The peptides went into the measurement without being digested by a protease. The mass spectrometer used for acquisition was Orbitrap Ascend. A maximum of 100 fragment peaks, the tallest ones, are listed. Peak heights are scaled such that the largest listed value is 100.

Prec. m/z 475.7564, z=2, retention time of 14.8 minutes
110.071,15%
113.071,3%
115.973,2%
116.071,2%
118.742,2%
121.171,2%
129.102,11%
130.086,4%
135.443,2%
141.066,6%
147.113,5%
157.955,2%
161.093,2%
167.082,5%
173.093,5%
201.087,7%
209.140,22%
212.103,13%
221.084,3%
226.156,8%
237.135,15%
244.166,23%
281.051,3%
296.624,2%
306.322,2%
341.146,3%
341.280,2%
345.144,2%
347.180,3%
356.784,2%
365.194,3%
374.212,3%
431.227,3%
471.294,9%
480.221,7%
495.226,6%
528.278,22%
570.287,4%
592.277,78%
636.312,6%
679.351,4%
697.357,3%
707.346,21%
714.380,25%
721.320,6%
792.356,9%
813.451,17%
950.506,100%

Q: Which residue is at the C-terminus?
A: Lysine, symbol K.

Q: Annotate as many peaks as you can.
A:
mz,ion
147.113,y1
244.166,y2
471.294,y5
714.380,y7
813.451,y8
237.135,b2
365.194,b3
480.221,b4
636.312,b6
707.346,b7
129.102,y1-18
130.086,y1-17
226.156,y2-18
697.357,y7-17
347.180,b3-18
209.140,a2
679.351,a7
950.506,parent
110.071,immonium H

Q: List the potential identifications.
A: HVQDVGAPK (confidence 0.99)

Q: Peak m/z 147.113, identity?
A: m/z 147.113 = y1; the last residue (K), charge 1+.

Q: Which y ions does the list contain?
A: y1, y2, y5, y7 and y8.

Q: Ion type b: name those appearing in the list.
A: b2, b3, b4, b6 and b7.